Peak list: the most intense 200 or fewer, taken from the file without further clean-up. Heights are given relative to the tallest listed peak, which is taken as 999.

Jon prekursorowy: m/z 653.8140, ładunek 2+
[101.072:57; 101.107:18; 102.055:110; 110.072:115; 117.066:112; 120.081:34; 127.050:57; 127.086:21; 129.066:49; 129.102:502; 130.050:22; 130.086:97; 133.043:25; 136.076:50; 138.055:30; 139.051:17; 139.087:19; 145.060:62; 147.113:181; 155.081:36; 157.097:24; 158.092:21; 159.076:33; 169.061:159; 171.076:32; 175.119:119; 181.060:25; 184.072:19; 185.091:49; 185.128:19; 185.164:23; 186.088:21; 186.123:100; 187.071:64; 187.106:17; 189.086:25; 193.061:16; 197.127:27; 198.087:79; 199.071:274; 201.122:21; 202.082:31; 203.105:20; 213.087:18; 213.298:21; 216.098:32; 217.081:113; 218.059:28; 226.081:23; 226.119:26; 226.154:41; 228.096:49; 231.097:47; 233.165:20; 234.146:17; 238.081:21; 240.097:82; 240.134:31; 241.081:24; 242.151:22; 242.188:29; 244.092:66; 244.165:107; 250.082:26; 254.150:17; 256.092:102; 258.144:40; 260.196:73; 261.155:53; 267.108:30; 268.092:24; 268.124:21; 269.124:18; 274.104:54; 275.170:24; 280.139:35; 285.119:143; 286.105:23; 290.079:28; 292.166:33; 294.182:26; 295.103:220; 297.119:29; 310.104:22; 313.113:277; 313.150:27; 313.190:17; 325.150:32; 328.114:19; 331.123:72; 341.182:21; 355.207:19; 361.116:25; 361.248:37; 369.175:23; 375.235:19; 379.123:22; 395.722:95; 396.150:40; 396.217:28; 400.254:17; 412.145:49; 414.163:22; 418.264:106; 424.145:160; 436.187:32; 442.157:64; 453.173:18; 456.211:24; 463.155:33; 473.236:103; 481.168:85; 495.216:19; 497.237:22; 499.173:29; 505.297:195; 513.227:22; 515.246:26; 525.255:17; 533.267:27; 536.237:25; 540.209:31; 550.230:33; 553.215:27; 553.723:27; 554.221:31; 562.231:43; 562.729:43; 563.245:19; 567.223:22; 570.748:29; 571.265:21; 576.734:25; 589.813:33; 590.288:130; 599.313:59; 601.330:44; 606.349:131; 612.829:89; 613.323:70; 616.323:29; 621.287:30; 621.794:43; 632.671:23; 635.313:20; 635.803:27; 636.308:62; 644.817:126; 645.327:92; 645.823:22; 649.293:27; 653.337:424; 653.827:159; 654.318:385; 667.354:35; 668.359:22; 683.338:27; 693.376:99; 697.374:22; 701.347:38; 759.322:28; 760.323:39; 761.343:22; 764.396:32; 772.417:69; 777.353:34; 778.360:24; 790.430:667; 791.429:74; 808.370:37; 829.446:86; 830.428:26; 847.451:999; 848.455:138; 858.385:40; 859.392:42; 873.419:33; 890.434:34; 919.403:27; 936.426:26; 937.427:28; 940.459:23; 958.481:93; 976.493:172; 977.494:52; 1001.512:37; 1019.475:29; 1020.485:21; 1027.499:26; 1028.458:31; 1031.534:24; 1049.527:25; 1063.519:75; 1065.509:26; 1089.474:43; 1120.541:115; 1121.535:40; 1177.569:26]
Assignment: EGGSEGPSTSGTLK
Reliability: 0.90
Modifications: none
Formula: C52H87N15O24
Monoisotopic mass: 1305.6048 Da
Matched intensity: 49%
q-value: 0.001
Peak identities: y1 = 147.113 | y2 = 260.196 | y3 = 361.248 | y4 = 418.264 | y5 = 505.297 | y6 = 606.349 | y7 = 693.376 | y8 = 790.430 | y8(2+) = 395.722 | y9 = 847.451 | y10 = 976.493 | y11 = 1063.519 | y12 = 1120.541 | y13 = 1177.569 | b2 = 187.071 | b3 = 244.092 | b4 = 331.123 | y1-18 = 129.102 | y1-17 = 130.086 | y2-18 = 242.188 | y4-18 = 400.254 | y8-18 = 772.417 | y9-18 = 829.446 | y9-17 = 830.428 | y10-18 = 958.481 | b2-18 = 169.061 | b3-18 = 226.081 | b4-18 = 313.113 | b5-18 = 442.157 | b6-18 = 499.173 | a1 = 102.055 | a2 = 159.076 | a3 = 216.098 | internal-GS-28 = 117.066 | internal-GS-18 = 127.050 | internal-GP-28 = 127.086 | internal-GS = 145.060 | internal-GP = 155.081 | internal-PS-28 = 157.097 | internal-ST-18 = 171.076 | internal-GGS-18 = 184.072 | internal-PS = 185.091 | internal-ST = 189.086 | internal-SE-18 = 199.071 | internal-GGS = 202.082 | internal-SE = 217.081 | internal-GSE-18 = 256.092 | internal-GSE = 274.104 | imm. K = 101.107 | y8 M+1 = 791.429 | y9 M+1 = 848.455 | y10 M+1 = 977.494 | y12 M+1 = 1121.535

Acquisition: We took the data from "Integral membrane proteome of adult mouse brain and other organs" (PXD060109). The analysed material came from Mus musculus. Sample details: genotype: wild type; material: lung; extract: integral membrane fraction (carbonate-extracted); time: adult. Peptides were generated by digestion with trypsin.